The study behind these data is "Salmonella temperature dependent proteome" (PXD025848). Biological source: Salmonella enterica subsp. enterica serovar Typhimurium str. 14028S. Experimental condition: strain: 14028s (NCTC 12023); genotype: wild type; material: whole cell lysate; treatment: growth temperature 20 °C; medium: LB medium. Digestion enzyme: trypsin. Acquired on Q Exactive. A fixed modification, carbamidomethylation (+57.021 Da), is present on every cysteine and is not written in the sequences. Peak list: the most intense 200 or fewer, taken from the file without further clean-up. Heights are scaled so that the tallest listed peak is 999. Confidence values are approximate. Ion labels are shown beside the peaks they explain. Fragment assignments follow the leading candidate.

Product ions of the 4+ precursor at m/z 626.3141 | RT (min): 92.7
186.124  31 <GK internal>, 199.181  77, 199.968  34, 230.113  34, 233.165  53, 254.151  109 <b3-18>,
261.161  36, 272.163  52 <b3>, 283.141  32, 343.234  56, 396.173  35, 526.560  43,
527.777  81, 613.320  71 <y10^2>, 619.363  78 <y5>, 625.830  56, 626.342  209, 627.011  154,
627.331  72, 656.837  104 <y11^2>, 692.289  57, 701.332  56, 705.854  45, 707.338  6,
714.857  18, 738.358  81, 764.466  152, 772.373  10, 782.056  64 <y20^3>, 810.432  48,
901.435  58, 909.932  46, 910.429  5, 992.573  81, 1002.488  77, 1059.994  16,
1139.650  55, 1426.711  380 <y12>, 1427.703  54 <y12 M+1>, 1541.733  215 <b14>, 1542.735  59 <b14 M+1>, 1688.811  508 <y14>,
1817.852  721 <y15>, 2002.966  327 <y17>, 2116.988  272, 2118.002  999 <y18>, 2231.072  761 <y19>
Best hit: GTLIDGKEFDNSYTRGEPLSFR (near certain, 99%)
Theoretical neutral mass: 2501.2187 Da
Mass error: +3.4 ppm
Matched intensity: 69%
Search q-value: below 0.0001
Observed mass: 2501.227 Da